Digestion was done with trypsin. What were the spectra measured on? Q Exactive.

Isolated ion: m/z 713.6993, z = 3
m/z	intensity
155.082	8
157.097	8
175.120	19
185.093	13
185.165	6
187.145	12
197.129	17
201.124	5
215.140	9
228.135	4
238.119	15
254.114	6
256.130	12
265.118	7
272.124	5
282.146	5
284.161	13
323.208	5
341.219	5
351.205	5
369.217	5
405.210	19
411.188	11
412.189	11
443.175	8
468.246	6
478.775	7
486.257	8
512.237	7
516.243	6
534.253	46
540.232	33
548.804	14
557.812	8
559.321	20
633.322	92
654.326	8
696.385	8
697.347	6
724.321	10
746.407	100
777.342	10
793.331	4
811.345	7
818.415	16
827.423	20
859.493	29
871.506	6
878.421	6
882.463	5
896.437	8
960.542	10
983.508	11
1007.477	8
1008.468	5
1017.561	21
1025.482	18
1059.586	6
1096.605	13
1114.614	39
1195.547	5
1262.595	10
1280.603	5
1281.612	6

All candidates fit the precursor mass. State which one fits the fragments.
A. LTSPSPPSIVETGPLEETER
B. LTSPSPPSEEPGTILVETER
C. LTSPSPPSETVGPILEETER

Result: B, LTSPSPPSEEPGTILVETER. Number of matched b and y ions: 6 for A, 16 for B and 7 for C.

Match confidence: near certain
Peak annotations:
175.120  y1
405.210  y3
534.253  y4
633.322  y5
746.407  y6
859.493  y7
960.542  y8
1017.561  y9
1114.614  y10
557.812  y10++
827.423  y15++
215.140  b2
486.257  b5
896.437  b9
1025.482  b10
1280.603  b13
516.243  y4-H2O
1096.605  y10-H2O
548.804  y10-H2O++
818.415  y15-H2O++
197.129  b2-H2O
284.161  b3-H2O
468.246  b5-H2O
878.421  b9-H2O
1007.477  b10-H2O
1262.595  b13-H2O
187.145  a2
155.082  PG internal
157.097  SP-CO internal
185.093  SP internal
238.119  PGT-H2O internal
254.114  SPS-H2O internal
256.130  PGT internal
272.124  SPS internal
282.146  PSP internal
369.217  PGTI internal
411.188  PPSE internal
443.175  PSEE internal
540.232  PPSEE internal
1281.612  b13 iso1